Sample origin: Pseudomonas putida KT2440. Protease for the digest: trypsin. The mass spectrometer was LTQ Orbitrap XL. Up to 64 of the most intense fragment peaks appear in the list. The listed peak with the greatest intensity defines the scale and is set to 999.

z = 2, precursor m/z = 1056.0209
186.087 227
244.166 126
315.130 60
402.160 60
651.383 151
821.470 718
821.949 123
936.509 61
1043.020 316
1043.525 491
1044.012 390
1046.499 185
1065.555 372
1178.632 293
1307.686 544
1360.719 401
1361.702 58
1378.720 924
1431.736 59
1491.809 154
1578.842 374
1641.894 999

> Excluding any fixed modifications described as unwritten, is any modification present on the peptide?
Yes, deamidation on N12.

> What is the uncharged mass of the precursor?
Using (m/z − 1.00728) × 2, the mass is 2110.027 Da.

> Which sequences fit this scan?
NAESMSLAEIEN[Deamidated]GIATFGKK
Est. probability: 0.85

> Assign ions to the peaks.
b2 186.09; b3 315.13; b4 402.16; y6 651.38; y9 936.51; b10 1046.50; y10 1065.56; y11 1178.63; y12 1307.69; y13-H2O 1360.72; y13-NH3 1361.70; y13 1378.72; y14 1491.81; y15 1578.84

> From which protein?
Dihydrolipoyllysine-residue succinyltransferase component of 2-oxoglutarate dehydrogenase complex (sucB, Q88FB0), residues 288 to 307.

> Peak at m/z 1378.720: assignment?
The peak at m/z 1378.720 belongs to y13, i.e. the last 13 residues (AEIENGIATFGKK), charge 1+.

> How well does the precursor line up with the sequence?
Using the theoretical m/z of 1056.0199, one obtains an error of +1.0 ppm.